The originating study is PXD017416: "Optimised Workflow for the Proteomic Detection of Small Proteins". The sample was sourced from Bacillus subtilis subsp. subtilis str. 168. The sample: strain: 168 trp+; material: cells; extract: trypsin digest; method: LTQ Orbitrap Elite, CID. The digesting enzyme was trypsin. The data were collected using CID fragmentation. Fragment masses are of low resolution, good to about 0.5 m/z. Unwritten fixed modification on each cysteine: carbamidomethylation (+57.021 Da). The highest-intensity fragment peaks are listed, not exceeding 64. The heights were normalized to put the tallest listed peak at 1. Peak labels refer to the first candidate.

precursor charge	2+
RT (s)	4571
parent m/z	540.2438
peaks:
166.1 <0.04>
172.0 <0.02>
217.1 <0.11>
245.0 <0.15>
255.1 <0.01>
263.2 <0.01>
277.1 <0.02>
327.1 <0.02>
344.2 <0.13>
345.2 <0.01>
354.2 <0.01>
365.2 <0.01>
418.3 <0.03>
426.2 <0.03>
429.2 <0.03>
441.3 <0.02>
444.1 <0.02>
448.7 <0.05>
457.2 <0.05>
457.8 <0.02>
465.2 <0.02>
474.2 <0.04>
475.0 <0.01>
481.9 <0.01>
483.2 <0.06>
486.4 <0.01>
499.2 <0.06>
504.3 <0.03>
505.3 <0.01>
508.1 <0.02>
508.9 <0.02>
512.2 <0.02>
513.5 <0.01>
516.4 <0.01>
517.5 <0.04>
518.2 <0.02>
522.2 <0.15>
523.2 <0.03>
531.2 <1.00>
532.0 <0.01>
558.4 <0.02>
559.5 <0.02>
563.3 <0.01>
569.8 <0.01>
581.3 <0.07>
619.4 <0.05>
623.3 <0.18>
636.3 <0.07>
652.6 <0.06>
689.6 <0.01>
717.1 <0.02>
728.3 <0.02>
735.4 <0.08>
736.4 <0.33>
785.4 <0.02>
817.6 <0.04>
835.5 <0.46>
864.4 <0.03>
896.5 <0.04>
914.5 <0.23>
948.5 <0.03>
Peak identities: 166.1 = y1 +F, 499.2 = y4 +FGE, 636.3 = y5 +H, 735.4 = y6 +V, 864.4 = y7 +E, 483.2 = y8^2 +T, 444.1 = b5, 581.3 = b6 +H, 728.3 = b7 +F, 785.4 = b8 +G, 914.5 = b9 +E, 327.1 = b4-18, 426.2 = b5-18, 896.5 = b9-18, 531.2 = precursor-18^2
Match: GGTEVHFGEF (confidence 0.99)
Mods: none
Chemical formula: C49H66N12O16
Precursor error: +1.0 ppm
Intensity explained: 42%
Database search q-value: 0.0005
Protein match: Large ribosomal subunit protein uL16 (rplP, P14577)
Taxon: Bacillus subtilis
Specificity: one end was not made by the enzyme
Residues whose order the peaks leave open: none